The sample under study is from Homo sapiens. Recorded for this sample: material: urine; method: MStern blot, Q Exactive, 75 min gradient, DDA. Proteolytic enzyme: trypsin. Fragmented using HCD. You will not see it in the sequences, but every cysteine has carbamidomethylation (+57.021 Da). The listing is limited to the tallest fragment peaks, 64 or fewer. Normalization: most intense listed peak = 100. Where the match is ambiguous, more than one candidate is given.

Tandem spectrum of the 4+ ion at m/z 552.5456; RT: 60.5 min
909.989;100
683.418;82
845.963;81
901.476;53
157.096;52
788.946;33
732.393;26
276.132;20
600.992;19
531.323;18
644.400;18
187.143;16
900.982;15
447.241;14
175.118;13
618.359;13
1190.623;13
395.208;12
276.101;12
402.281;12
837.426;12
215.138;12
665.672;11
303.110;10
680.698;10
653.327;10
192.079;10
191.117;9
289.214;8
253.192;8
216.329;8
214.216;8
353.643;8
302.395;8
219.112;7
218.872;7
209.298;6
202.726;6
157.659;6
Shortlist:
* [Carbamyl]-ITMQNLNDRLASYLEKVR (0.99)
Formula: C94H159N29O30S
Theoretical neutral mass: 2206.1528 Da
Error: +0.2 ppm
Explained intensity: 54%
From protein: Keratin, type I cytoskeletal 13 (KRT13, P13646)
Residues the ladder does not order: T2-M3, N7-Y13, K16-V17
Peak assignments: b1 157.096, y1 175.118, y3 402.281, y4 531.323, y5 644.400, y12++ 732.393, y13++ 788.946, y14++ 845.963, y15-H2O++ 900.982, y15-NH3++ 901.476, y15++ 909.989